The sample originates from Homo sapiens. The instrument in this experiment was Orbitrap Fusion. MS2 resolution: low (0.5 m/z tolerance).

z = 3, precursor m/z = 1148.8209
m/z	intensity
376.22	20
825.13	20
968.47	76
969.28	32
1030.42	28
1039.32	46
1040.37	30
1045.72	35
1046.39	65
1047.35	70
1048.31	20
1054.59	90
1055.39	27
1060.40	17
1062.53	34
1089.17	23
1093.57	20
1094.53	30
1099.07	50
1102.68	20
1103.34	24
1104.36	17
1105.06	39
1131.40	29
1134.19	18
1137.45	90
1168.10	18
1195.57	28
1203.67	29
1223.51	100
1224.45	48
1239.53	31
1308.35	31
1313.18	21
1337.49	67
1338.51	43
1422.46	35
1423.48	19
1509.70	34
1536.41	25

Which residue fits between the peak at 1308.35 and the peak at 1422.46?
Here the gap is 114.11, a match for asparagine (N) with its residue mass of 114.04.

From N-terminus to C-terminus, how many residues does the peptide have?
Length: 26 residues.

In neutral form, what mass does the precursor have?
Take the m/z, subtract 1.00728, multiply what remains by 3, and you get 3443.441 Da.

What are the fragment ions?
376.22 -> y1, 1030.42 -> y6, 1308.35 -> y8, 1422.46 -> y9, 1536.41 -> y10, 825.13 -> y11^2, 1054.59 -> y16^2, 1168.10 -> y18^2, 1203.67 -> y19^2, 968.47 -> b6, 1039.32 -> b7, 1223.51 -> b9, 1337.49 -> b10, 1047.35 -> y7-H3PO4, 1062.53 -> y17-H3PO4^2, 1509.70 -> y25-H3PO4^2, 1195.57 -> a9, 1060.40 -> b18-H2O^2 or b18-NH3^2, 1102.68 -> y17-H2O^2 or y17-NH3^2, 969.28 -> b6+i, 1040.37 -> b7+i, 1048.31 -> y7-H3PO4+i, 1224.45 -> b9+i, 1338.51 -> b10+i, 1423.48 -> y9+i

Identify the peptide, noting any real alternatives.
1. (+229.16)-VEM(+15.99)M(+15.99)SEAALNGNGDDLNNYDS(+79.97)DDQEK(+229.16), 99%

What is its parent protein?
CAP-Gly domain-containing linker protein 1 (CLIP1, P30622), residues 1344 to 1369.

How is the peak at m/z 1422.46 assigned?
m/z 1422.46 = y9; the last 9 residues (NYDSDDQEK), charge 1+.

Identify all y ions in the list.
y1, y6, y8, y9, y10, y11, y16, y18 and y19.